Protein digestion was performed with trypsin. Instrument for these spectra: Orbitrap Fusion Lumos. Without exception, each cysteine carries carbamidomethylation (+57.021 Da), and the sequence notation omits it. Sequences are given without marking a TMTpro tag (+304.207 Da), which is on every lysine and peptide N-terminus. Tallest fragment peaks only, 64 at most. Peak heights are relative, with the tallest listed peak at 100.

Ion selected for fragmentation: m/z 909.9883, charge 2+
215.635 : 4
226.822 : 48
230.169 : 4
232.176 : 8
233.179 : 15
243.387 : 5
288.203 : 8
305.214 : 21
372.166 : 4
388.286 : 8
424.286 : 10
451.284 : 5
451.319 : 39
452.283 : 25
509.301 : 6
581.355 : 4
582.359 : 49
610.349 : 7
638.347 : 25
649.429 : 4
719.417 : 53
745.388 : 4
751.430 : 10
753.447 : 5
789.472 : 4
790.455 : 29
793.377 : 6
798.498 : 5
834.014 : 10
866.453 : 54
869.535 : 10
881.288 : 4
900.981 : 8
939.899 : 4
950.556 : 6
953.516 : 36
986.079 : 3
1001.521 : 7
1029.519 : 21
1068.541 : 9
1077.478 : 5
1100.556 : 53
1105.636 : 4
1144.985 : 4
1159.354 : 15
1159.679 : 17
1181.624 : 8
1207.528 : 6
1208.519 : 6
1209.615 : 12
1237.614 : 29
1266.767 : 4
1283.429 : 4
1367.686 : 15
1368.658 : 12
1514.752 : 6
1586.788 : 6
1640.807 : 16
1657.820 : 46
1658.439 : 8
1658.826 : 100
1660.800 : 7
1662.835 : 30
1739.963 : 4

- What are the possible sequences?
  1. FGELDYAHMK (99%)

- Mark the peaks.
  tag ion: 305.214
internal YAH: 372.166
a1: 424.286
y1: 451.319
b1: 452.283
b2: 509.301
y2: 582.359
a3: 610.349
b3: 638.347
y3: 719.417
b4: 751.430
y4: 790.455
b5: 866.453
prec-H2O^2: 900.981
y5: 953.516
a6: 1001.521
b6: 1029.519
y6: 1068.541
b7: 1100.556
y7: 1181.624
a8: 1209.615
b8: 1237.614
y9: 1367.686
b9: 1368.658

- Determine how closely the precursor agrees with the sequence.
  Calculation gives m/z 909.9888, hence an error of -0.6 ppm.

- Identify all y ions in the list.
  y1, y2, y3, y4, y5, y6, y7 and y9.